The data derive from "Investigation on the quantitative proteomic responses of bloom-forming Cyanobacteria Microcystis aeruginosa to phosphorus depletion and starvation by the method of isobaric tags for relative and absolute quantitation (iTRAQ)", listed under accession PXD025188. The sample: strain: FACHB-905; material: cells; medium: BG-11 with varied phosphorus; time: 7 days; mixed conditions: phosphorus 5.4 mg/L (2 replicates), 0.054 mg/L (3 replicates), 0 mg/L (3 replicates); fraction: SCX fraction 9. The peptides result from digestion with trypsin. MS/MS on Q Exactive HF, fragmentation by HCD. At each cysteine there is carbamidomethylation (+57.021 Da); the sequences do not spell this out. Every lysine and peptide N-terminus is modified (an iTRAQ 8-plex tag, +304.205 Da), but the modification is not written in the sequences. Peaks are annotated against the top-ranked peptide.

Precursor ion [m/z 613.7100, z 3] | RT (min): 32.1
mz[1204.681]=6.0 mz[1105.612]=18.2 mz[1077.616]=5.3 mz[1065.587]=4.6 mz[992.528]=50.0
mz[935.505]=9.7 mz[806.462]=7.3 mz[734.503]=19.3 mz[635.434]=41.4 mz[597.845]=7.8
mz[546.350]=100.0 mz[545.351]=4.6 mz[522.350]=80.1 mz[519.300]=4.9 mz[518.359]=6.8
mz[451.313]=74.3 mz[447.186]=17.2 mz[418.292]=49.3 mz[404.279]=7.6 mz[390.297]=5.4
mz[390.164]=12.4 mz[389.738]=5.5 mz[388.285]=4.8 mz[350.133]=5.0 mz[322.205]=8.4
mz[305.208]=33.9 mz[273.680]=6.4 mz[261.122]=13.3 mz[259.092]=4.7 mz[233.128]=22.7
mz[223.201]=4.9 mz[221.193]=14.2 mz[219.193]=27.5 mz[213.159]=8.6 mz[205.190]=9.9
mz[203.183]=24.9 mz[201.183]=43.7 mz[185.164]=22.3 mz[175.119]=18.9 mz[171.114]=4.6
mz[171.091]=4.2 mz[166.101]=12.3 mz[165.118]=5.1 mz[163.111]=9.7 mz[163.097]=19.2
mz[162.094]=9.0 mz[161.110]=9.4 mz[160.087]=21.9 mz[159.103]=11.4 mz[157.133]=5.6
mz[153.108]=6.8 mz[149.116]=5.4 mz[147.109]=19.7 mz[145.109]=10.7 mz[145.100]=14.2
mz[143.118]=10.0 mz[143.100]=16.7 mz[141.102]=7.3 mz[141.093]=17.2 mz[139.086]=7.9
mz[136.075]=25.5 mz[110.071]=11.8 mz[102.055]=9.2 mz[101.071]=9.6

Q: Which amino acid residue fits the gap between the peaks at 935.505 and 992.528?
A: The step is 57.023; glycine (G) has residue mass 57.021 and matches it.

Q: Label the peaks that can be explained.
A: 546.350: b2; 522.350: y2; 451.313: y1; 992.528: b6; 418.292: b1; 635.434: y3; 305.208: tag ion; 136.075: Imm-Y; 233.128: int PY-CO; 185.164: int IV-CO; 734.503: y4; 1105.612: b7; 447.186: int PYEG; 261.122: int PY; 390.164: int PYE; 935.505: b5; 101.071: Imm-Q; 102.055: Imm-E; 213.159: int IV; 806.462: b4; 518.359: a2; 1204.681: b8; 390.297: a1; 1077.616: a7; 350.133: int YEG

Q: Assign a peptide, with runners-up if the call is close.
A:
#1 IQPYEGIVIAK (0.99)

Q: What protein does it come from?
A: Large ribosomal subunit protein bL19 (rplS, B0JNQ1), residues 42 to 52.

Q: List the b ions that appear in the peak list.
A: b1, b2, b4, b5, b6, b7 and b8.